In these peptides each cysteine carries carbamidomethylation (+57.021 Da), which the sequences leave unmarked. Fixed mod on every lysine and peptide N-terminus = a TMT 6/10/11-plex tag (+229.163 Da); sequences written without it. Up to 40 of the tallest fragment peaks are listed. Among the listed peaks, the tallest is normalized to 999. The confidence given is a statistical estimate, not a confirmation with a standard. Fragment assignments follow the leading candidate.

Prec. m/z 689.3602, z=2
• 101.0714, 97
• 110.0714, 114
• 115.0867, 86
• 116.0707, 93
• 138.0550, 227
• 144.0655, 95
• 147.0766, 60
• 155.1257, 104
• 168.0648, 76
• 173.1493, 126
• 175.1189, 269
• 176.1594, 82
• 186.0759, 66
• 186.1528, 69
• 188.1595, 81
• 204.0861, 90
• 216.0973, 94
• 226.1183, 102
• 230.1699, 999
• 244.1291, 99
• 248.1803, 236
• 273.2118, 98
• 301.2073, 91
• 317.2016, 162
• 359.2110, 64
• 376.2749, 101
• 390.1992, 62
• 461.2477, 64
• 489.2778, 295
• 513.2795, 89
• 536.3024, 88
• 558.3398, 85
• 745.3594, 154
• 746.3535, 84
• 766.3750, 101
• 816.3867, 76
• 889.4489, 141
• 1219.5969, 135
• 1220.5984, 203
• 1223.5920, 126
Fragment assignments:
  175.12 y(1) +R
  489.28 y(4) +SQV
  317.20 b(1) +S
  558.34 b(3) +LQ
  889.45 b(6) +SED
  101.07 Imm-Q
  230.17 whole tag
Peptide call: SLQSEDSQVR
Reliability: 60%

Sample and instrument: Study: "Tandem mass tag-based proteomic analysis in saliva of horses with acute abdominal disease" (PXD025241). Source organism: Equus caballus. The sample: material: saliva; mixed conditions: acute abdominal disease and healthy horses with pooled internal standard. Proteins were proteolysed with trypsin. Instrument | Q Exactive Plus.